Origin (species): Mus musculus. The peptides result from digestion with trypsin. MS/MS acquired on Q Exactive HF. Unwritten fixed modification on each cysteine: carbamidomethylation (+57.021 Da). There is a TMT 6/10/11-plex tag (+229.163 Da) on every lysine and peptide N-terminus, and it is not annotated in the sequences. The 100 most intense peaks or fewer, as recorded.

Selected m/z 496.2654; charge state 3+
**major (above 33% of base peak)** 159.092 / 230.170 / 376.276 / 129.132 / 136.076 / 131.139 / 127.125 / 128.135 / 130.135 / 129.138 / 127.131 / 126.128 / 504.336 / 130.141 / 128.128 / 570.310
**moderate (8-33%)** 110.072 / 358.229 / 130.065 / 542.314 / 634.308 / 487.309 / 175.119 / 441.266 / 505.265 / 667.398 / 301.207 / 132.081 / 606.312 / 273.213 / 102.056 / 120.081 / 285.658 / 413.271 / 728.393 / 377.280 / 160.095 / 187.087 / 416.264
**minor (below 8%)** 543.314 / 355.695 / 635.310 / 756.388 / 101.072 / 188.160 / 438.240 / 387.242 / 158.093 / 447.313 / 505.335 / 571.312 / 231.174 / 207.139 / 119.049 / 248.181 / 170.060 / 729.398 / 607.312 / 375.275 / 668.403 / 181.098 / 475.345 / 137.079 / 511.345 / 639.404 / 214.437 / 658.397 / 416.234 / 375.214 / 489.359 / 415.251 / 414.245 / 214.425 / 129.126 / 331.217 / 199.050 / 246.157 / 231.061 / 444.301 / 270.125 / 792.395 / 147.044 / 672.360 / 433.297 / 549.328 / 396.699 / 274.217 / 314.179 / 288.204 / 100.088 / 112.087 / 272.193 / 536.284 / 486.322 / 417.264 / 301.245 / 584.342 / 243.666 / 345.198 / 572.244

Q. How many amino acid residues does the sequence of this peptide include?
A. A total of 8 residues.

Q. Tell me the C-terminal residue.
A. Lysine (K)

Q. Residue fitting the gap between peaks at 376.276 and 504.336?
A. Delta = 128.060; match: glutamine (Q) (residue mass 128.059).

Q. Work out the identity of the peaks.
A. 376.276 [y1+ +K]; 504.336 [y2+ +Q]; 667.398 [y3+ +Y]; 301.207 [b1+ +A]; 358.229 [b2+ +G]; 505.265 [b3+ +M(ox)]; 634.308 [b4+ +E]; 486.322 [y2-H2O+]; 487.309 [y2-NH3+]; 441.266 [b3-CH4SO+]; 570.310 [b4-CH4SO+]; 756.388 [b5-CH4SO+]; 273.213 [a1+]; 606.312 [a4+]; 101.072 [imm Q]; 102.056 [imm E]; 136.076 [imm Y]; 159.092 [imm W]; 230.170 [cleaved tag]; 126.128 [reporter]; 127.125 [reporter]; 127.131 [reporter]; 128.128 [reporter]; 128.135 [reporter]; 129.126 [reporter]; 129.132 [reporter]; 129.138 [reporter]; 130.135 [reporter]; 130.141 [reporter]; 131.139 [reporter]; 137.079 [imm Y isotope]; 160.095 [imm W isotope]; 231.174 [cleaved tag isotope]; 274.217 [a1+ isotope]; 377.280 [y1+ isotope]; 505.335 [y2+ isotope]; 571.312 [b4-CH4SO+ isotope]; 607.312 [a4+ isotope]; 635.310 [b4+ isotope]; 668.403 [y3+ isotope]

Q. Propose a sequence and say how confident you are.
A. AGM(ox)EWYQK
Assignment confidence: confident, 99%

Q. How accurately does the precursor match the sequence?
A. By calculation the m/z is 496.2637, which means an error of +3.5 ppm.

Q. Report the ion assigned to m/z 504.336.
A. The peak at m/z 504.336 belongs to y2+, i.e. the last 2 residues (QK), charge 1+.

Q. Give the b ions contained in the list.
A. b1, b2, b3 and b4.

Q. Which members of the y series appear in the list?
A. y1, y2 and y3.